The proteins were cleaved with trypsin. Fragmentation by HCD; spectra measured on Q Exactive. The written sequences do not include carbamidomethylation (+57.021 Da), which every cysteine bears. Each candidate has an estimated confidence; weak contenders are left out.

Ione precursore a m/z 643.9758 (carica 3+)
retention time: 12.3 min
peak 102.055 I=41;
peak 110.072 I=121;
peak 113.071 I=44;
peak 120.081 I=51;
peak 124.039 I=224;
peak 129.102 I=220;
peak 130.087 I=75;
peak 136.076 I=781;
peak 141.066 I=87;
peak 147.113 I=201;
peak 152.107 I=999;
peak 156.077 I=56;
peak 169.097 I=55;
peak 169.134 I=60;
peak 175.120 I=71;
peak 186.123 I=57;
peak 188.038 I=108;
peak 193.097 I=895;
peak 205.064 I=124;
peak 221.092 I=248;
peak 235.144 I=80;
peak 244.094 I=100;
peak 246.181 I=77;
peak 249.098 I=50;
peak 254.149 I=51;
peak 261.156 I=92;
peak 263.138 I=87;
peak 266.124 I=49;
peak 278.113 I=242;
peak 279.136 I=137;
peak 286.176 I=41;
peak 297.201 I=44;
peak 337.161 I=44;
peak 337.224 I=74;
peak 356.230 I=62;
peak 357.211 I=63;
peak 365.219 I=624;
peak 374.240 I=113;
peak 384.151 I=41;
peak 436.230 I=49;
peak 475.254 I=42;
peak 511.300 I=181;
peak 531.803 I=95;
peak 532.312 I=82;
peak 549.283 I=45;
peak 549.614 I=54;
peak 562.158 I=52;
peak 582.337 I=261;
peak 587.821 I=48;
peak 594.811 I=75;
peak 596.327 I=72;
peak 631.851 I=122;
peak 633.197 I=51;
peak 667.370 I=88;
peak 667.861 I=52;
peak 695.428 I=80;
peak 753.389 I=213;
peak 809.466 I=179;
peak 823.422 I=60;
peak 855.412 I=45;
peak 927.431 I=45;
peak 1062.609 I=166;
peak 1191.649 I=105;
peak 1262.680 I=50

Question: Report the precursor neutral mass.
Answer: By the relation M = (m/z − 1.00728) × 3, M is 1928.906 Da.

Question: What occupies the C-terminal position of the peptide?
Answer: Lysine, i.e. K.

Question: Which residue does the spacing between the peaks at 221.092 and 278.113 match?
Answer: Spacing 57.021 -> glycine (G), residue mass 57.021.

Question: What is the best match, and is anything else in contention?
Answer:
#1 GYGM[+15.9949]GDAAEGK[+68.0262]NIAHQVK, probability 99%

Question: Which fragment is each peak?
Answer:
  147.113 y1
  246.181 y2
  374.240 y3
  511.300 y4
  582.337 y5
  695.428 y6
  809.466 y7
  1062.609 y9
  531.803 y9++
  1191.649 y10
  596.327 y10++
  1262.680 y11
  631.851 y11++
  667.370 y12++
  753.389 y14++
  855.412 y16++
  221.092 b2
  278.113 b3
  129.102 y1-H2O
  130.087 y1-NH3
  356.230 y3-H2O
  357.211 y3-NH3
  587.821 y10-NH3++
  823.422 y16-CH4SO++
  193.097 a2
  205.064 internal GM[+15.9949]
  244.094 internal GDA
  254.149 internal GK[+68.0262]
  266.124 internal HQ
  337.161 internal AHQ
  436.230 internal NIAH
  102.055 immonium E
  110.072 immonium H
  136.076 immonium Y